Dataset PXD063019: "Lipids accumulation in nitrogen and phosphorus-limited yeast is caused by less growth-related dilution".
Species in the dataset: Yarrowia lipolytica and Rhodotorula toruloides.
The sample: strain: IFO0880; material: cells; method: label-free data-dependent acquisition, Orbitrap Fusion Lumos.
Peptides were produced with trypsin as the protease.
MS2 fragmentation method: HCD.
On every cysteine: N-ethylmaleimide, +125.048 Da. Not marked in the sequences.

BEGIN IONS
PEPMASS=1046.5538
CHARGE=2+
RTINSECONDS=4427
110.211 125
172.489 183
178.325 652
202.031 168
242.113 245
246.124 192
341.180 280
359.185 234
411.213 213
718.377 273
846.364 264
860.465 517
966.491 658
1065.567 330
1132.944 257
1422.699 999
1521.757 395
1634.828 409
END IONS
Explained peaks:
242.113 b3-H2O
341.180 b4-H2O
359.185 b4
718.377 y6
966.491 y8
1065.567 y9
1422.699 y12
1521.757 y13
1634.828 y14
Candidate: TASVVLVNNEVFTSTLNQR (90%)
Modifications: none | Molecular formula: C90H150N26O31 | Calculated mass: 2091.0960 Da | Share of listed intensity explained: 60% | Observed mass: 2091.093 Da | Stretches of unproven order: T1-V4, N8-E10, F12-T13, S14-R19